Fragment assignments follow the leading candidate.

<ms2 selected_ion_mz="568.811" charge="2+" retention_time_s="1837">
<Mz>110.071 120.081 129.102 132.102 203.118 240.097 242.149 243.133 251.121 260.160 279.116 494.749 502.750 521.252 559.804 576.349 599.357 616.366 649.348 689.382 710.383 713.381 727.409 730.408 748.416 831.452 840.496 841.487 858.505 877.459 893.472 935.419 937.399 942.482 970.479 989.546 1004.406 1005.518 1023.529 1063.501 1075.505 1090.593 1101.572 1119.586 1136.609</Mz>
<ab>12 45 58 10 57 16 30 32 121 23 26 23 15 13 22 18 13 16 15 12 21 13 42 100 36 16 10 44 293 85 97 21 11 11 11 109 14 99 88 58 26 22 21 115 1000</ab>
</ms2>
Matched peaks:
132.102: y1 +L
260.160: y2 +Q
616.366: y5 +KVE
730.408: y6 +N
858.505: y7 +K
989.546: y8 +M
279.116: b2 +FM
521.252: b4 +KN
649.348: b5 +K
748.416: b6 +V
877.459: b7 +E
1005.518: b8 +Q
242.149: y2-H2O
243.133: y2-NH3
713.381: y6-NH3
840.496: y7-H2O
494.749: b8-NH3²⁺
251.121: a2
559.804: prec-H2O²⁺
1136.609: prec
120.081: imm. F
Best match: FMKNKVEQL
Conf.: 99%
PTMs: none
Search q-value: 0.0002
Protein: ELKS/Rab6-interacting/CAST family member 1 (ERC1, Q8IUD2)
Position in protein: 435-443
Species: Homo sapiens
Neutral mass: 1135.607 Da

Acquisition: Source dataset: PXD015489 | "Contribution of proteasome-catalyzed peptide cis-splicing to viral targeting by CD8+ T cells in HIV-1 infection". The sample was obtained from Homo sapiens. Sample details: strain: C8166; material: T cell line cells; treatment: uninfected; extract: HLA class I-bound peptides (W6/32 immunoprecipitation). The spectra come from peptides that were not subjected to protease digestion. Spectra were acquired on Orbitrap Fusion Lumos.